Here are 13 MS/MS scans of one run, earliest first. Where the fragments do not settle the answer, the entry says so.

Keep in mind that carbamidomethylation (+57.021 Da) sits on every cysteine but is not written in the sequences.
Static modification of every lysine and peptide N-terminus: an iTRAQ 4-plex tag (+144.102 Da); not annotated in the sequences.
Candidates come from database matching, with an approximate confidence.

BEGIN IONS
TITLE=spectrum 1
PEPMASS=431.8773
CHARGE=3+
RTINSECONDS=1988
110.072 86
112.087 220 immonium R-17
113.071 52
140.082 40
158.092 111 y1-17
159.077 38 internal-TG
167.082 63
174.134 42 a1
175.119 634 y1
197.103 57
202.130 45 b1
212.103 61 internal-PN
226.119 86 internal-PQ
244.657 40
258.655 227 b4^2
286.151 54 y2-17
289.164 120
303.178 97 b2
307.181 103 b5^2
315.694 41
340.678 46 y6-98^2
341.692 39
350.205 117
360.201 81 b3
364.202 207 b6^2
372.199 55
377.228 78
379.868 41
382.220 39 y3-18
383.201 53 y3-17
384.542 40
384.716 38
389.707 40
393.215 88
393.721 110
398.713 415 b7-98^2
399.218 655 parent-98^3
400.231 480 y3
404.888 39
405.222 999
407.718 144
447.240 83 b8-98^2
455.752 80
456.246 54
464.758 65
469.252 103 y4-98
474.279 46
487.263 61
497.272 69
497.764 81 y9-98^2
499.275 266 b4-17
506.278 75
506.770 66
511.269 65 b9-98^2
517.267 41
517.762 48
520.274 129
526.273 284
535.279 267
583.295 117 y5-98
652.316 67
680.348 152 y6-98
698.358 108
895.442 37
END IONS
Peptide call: GTGRPNS[Phospho]PQR
Confidence in the match: confident
Runners-up: nothing close
PTMs: phosphorylation on S7; Theoretical neutral mass: 1292.6108 Da; Neutral mass: 1292.610 Da; Residues whose order the peaks leave open: P8-Q9

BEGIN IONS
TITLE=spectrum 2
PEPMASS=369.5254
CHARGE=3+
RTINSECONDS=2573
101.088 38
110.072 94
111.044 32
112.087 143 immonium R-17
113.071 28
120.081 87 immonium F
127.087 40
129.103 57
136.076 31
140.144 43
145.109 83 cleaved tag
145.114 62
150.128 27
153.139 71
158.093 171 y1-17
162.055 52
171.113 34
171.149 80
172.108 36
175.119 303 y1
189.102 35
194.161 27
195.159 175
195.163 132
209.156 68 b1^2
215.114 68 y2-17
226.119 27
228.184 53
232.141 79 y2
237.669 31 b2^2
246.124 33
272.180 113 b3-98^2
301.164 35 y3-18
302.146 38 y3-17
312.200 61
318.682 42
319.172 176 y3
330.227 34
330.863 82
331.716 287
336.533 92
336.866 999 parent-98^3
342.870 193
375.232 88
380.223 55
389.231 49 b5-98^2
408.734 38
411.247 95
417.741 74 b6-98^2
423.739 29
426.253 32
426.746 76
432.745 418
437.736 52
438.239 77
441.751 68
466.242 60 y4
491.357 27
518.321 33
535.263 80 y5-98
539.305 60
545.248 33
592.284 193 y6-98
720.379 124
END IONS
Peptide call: KGS[Phospho]FSGR
Confidence in the match: confident
Runners-up: nothing close
PTMs: phosphorylation on S3; Theoretical neutral mass: 1105.5525 Da; Neutral mass: 1105.554 Da; Residues whose order the peaks leave open: none

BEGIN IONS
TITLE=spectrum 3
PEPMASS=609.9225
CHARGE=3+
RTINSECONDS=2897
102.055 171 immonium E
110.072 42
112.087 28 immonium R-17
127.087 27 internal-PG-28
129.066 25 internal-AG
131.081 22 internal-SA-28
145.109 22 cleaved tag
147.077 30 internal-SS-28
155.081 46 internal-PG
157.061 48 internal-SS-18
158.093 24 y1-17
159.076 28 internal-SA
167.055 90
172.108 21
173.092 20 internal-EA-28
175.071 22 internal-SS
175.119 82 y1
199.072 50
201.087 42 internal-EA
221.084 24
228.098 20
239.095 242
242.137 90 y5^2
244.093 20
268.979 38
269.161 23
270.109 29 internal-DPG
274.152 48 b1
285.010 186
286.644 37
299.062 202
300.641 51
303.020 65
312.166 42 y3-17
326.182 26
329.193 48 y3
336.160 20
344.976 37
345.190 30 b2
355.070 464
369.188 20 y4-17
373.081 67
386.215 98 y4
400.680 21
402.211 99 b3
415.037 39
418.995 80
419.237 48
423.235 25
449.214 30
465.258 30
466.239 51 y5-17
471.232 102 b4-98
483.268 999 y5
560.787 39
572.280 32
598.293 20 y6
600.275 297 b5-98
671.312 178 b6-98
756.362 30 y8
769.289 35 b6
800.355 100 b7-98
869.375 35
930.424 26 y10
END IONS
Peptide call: EAGS[Phospho]EAESSSADPGPGR
Confidence in the match: confident
Runners-up: nothing close
PTMs: phosphorylation on S4; Theoretical neutral mass: 1826.7442 Da; Neutral mass: 1826.746 Da; Residues whose order the peaks leave open: S4-A6, S10-A11, P15-G16

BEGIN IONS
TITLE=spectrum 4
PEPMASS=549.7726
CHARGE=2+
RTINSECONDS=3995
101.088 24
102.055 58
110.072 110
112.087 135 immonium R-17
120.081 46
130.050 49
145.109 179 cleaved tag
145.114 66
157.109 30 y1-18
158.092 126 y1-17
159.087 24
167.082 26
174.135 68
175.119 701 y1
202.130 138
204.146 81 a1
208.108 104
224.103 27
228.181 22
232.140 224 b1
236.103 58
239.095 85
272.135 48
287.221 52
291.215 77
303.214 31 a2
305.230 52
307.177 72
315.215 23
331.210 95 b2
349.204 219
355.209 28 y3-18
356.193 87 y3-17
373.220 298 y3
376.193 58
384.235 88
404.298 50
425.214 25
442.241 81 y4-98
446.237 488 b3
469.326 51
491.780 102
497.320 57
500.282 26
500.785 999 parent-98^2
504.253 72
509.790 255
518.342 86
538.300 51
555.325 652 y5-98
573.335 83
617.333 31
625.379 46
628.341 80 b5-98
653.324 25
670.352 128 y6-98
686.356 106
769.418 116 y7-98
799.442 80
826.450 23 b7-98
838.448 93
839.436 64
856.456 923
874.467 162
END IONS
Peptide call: SVDIS[Phospho]PTR
Confidence in the match: confident
Runners-up: nothing close
PTMs: phosphorylation on S5; Theoretical neutral mass: 1097.5240 Da; Neutral mass: 1097.531 Da; Residues whose order the peaks leave open: I4-S5, P6-T7

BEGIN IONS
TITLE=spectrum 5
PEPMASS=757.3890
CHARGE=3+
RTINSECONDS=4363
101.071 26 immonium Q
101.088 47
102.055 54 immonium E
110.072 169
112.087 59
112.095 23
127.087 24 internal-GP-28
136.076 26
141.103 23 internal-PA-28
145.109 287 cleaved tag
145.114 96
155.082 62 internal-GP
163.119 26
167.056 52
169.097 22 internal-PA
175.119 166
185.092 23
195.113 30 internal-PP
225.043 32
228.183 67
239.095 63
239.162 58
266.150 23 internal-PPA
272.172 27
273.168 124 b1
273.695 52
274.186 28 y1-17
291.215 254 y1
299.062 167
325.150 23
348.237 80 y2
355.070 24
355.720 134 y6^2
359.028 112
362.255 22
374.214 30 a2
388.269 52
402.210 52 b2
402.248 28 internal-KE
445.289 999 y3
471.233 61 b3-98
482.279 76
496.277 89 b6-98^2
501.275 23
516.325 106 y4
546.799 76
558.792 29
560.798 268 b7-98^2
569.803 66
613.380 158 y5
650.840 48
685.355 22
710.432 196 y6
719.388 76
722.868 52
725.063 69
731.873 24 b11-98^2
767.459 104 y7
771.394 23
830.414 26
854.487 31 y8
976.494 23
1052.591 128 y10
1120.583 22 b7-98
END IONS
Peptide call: QES[Phospho]FTKEPTSGPPAPGK
Confidence in the match: fairly confident
Runners-up: QESFT[Phospho]KEPTSGPPAPGK [doubtful]
Too few site-determining ions to place the modification firmly.
PTMs: phosphorylation on S3; Theoretical neutral mass: 2269.1357 Da; Neutral mass: 2269.145 Da; Residues whose order the peaks leave open: S3-E7, P8-T9

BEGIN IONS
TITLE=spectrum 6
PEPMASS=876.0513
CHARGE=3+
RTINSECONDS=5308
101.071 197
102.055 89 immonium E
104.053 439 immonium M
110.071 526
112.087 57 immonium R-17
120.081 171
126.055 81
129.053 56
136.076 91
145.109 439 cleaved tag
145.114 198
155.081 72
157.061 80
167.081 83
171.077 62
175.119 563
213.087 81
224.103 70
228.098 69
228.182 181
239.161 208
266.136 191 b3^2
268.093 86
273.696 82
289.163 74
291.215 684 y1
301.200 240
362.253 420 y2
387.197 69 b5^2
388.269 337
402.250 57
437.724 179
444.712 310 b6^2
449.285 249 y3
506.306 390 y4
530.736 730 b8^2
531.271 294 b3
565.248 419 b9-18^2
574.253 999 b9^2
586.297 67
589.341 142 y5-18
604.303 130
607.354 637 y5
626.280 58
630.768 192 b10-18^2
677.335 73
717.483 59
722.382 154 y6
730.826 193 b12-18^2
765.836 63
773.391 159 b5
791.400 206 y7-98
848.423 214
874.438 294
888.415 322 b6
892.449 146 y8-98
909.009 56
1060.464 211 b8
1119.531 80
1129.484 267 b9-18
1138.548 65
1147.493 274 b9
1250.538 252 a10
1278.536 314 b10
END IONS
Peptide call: RDDIEDGDSMISSATS[Phospho]DTGSAK
Confidence in the match: leaning
Runners-up: RDDIEDGDSMIS[Phospho]SATSDTGSAK [doubtful]
Too few site-determining ions to place the modification firmly.
Neutral mass: 2625.132 Da

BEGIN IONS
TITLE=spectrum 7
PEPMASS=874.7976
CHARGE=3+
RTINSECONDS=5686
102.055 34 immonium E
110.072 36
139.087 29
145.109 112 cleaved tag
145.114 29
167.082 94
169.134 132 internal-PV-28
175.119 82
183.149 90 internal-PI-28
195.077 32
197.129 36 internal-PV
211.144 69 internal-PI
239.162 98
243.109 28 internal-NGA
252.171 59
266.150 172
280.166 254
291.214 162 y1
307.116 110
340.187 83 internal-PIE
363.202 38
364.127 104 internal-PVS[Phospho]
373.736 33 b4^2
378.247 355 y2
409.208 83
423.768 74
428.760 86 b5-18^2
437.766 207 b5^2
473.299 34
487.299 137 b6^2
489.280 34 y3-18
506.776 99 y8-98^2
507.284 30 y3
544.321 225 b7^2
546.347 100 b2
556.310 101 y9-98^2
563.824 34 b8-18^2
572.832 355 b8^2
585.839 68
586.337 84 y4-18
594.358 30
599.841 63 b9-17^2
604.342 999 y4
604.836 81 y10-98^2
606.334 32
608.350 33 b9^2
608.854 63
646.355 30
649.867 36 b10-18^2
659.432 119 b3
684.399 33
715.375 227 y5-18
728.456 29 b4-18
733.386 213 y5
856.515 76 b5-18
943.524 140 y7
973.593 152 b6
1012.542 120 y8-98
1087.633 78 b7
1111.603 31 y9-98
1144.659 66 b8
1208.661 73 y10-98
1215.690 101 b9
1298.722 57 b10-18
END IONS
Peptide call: EKLSQVNGATPVS[Phospho]PIEPESK
Confidence in the match: confident
Runners-up: nothing close
PTMs: phosphorylation on S13; Theoretical neutral mass: 2621.3679 Da; Neutral mass: 2621.371 Da; Residues whose order the peaks leave open: E1-K2, T10-S13, P14-I15

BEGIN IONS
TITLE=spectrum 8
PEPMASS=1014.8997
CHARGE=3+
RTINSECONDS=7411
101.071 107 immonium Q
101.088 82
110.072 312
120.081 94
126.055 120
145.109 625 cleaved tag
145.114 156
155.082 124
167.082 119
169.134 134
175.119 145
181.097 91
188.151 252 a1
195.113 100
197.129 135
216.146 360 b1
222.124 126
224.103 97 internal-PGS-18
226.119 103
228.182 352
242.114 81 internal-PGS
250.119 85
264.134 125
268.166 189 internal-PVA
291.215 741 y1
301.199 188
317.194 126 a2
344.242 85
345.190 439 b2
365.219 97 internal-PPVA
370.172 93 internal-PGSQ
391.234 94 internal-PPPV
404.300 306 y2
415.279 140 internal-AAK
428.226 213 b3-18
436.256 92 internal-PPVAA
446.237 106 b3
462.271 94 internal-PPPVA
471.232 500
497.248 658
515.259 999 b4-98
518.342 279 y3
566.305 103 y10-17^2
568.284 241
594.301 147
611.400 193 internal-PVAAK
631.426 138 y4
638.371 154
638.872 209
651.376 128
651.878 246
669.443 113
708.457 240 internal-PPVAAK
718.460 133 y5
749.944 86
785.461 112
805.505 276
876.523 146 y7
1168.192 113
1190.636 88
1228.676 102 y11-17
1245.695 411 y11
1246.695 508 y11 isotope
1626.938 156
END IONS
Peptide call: AETS[Phospho]PPPVAAKPVALPGSQGTSLNLK
Confidence in the match: fairly confident
Runners-up: nothing close
PTMs: phosphorylation on S4; Theoretical neutral mass: 3041.6528 Da; Neutral mass: 3041.677 Da; Residues whose order the peaks leave open: S4-L15, P16-Q19, G20-T21

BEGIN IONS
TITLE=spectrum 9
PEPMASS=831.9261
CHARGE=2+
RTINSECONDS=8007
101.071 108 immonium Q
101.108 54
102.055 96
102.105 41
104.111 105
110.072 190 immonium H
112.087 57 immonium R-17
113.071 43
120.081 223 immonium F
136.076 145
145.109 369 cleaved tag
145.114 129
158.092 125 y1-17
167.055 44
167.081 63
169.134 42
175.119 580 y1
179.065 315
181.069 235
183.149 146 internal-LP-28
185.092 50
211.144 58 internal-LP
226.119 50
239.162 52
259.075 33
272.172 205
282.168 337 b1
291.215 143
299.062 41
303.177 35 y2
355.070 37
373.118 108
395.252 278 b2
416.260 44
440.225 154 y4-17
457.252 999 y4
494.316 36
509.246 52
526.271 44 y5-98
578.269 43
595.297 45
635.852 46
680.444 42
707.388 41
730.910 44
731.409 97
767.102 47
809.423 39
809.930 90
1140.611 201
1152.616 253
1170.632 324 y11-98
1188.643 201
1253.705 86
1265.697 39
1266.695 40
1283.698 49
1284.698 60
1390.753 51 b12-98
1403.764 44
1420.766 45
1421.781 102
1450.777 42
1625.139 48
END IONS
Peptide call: HLPLSFLSS[Phospho]PGQR
Confidence in the match: fairly confident
Runners-up: HLPLS[Phospho]FLSSPGQR [doubtful]
Too few site-determining ions to place the modification firmly.
PTMs: phosphorylation on S9; Theoretical neutral mass: 1661.8412 Da; Neutral mass: 1661.838 Da; Residues whose order the peaks leave open: P3-S9, P10-G11

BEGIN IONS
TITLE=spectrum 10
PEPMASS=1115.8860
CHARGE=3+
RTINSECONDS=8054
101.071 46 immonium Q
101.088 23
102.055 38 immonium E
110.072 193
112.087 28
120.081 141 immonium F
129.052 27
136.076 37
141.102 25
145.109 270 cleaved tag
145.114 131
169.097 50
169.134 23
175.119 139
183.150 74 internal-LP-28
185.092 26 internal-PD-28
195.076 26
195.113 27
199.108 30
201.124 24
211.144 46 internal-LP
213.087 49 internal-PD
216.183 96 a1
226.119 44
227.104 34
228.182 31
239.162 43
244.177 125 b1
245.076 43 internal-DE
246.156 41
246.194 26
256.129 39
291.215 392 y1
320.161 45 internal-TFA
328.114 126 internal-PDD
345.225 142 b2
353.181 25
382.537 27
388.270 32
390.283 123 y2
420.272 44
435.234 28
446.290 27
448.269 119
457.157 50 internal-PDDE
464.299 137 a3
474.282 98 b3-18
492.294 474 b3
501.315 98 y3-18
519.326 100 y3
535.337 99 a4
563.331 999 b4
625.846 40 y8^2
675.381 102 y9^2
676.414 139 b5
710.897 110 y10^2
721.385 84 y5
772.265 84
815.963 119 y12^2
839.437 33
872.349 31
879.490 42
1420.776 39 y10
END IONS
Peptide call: VTFALPDDEAEDTS[Phospho]PLAVKQESDEVK
Confidence in the match: leaning
Runners-up: VTFALPDDEAEDT[Phospho]SPLAVKQESDEVK [doubtful]
Too few site-determining ions to place the modification firmly.
Neutral mass: 3344.636 Da

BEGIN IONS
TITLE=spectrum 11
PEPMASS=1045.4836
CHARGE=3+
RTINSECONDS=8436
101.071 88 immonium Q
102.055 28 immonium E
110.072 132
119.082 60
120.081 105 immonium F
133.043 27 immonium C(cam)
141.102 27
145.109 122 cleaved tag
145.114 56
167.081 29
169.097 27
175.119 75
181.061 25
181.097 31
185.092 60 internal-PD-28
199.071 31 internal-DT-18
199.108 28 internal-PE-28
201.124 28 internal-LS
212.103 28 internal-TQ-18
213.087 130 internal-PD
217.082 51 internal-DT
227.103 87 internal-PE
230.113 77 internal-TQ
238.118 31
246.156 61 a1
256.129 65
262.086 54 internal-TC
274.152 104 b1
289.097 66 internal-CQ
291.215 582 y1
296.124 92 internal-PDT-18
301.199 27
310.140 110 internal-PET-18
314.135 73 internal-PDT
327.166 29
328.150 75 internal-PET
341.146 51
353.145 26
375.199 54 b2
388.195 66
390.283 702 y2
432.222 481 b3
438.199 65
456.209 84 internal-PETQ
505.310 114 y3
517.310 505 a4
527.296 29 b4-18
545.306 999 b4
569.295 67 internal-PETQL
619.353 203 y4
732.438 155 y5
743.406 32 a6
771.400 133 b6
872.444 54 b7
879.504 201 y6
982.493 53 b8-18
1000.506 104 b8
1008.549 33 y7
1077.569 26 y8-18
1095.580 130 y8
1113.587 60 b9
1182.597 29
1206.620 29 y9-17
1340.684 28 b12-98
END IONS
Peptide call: ETGLPETQLSGT[Phospho]PDTCQSEFLNDVK
Confidence in the match: tentative
Runners-up: ETGLPETQLS[Phospho]GTPDTCQSEFLNDVK [doubtful]; ETGLPETQLSGTPDT[Phospho]CQSEFLNDVK [doubtful]
Too few site-determining ions to place the modification firmly.
Neutral mass: 3133.429 Da

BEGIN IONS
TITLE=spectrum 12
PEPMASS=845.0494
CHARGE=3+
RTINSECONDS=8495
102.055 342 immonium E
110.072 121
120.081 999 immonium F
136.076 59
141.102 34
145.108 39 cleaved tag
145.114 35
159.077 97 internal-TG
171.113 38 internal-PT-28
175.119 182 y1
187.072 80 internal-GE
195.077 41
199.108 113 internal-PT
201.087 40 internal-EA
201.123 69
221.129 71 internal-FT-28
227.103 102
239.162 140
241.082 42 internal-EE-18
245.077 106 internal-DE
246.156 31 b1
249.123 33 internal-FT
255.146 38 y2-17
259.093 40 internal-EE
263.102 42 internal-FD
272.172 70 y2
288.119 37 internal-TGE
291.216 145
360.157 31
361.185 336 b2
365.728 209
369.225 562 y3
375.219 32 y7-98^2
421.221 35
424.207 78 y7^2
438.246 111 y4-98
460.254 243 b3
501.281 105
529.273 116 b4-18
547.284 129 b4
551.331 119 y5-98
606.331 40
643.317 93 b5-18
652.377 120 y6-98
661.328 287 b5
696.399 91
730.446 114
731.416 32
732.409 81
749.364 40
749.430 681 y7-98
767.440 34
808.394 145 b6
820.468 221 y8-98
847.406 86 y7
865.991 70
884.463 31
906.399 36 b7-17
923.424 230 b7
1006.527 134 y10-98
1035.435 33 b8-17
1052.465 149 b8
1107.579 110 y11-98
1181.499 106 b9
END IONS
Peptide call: TDVSNFDEEFTGEAPTLS[Phospho]PPR
Confidence in the match: confident
Runners-up: nothing close
PTMs: phosphorylation on S18; Theoretical neutral mass: 2532.1179 Da; Neutral mass: 2532.126 Da; Residues whose order the peaks leave open: F10-A14, P15-S18

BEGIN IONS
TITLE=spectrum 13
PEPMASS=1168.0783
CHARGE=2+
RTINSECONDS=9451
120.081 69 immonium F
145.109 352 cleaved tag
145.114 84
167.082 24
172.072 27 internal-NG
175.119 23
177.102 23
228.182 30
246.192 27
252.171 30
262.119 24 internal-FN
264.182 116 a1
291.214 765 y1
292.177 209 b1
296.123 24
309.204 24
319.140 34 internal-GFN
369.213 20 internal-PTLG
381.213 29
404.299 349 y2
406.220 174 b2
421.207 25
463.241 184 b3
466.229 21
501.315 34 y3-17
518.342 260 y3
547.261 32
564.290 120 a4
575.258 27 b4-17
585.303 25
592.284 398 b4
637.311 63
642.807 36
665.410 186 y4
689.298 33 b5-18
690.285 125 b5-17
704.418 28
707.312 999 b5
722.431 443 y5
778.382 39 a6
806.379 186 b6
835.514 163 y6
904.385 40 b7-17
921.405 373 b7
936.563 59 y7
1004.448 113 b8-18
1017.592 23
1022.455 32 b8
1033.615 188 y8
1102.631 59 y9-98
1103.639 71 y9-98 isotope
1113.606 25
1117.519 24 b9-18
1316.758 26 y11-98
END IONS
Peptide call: FNGEDVDTIS[Phospho]PTLGFNIK
Confidence in the match: confident
Runners-up: nothing close
PTMs: phosphorylation on S10; Theoretical neutral mass: 2334.1388 Da; Neutral mass: 2334.142 Da; Residues whose order the peaks leave open: I9-S10

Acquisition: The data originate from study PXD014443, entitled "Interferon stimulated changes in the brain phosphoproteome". The analysed material came from Mus musculus. Urea/thiourea lysis, reduction/alkylation, trypsin digestion, 4-plex iTRAQ labelling, phosphopeptide enrichment into single, multi and non-phosphorylated pools, offline HILIC fractionation (10 fractions), DDA on Q Exactive Plus. The sample: material: primary astrocytes; extract: singly phosphorylated peptides; fraction: 2. Cleavage enzyme: trypsin.